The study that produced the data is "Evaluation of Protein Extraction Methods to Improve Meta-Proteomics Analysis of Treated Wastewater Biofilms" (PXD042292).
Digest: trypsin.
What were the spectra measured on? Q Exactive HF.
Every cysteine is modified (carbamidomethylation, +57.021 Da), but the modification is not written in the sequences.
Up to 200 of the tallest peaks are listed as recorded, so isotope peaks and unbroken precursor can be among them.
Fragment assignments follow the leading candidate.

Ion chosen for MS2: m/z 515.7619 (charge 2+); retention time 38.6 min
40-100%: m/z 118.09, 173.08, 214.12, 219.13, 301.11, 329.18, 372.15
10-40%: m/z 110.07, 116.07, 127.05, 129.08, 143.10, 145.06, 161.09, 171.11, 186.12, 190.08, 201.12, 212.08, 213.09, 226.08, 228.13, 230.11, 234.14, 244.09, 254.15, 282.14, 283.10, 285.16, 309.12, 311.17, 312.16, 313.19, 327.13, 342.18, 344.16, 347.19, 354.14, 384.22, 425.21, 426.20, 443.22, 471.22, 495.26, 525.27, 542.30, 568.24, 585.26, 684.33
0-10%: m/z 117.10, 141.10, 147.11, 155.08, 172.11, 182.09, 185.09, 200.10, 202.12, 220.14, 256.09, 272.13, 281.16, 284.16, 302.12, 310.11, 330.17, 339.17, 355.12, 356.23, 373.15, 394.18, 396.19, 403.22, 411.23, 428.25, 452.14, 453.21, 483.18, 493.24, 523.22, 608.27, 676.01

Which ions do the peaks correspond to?
mz,ion
118.09,y1
145.06,a2
201.12,y2-18
219.13,y2
220.14,y2 13C
283.10,b3-18
285.16,internal AVN
301.11,b3
302.12,b3 13C
313.19,internal VNV
329.18,y3-18
330.17,y3-17
342.18,internal NVQ
344.16,a4
347.19,y3
354.14,b4-18
372.15,b4
373.15,b4 13C
384.22,internal AVNV
428.25,y4-18
443.22,a5
453.21,b5-18
471.22,b5
542.30,y5-18
568.24,b6-17
585.26,b6
684.33,b7

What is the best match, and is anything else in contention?
GDQAVNVQTV
How sure: 0.99

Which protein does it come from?
Cold shock protein CspA (cspB, O33591, Staphylococcus aureus), residues 57 to 66.

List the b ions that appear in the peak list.
b3, b4, b5, b6 and b7.

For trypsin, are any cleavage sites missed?
None were missed.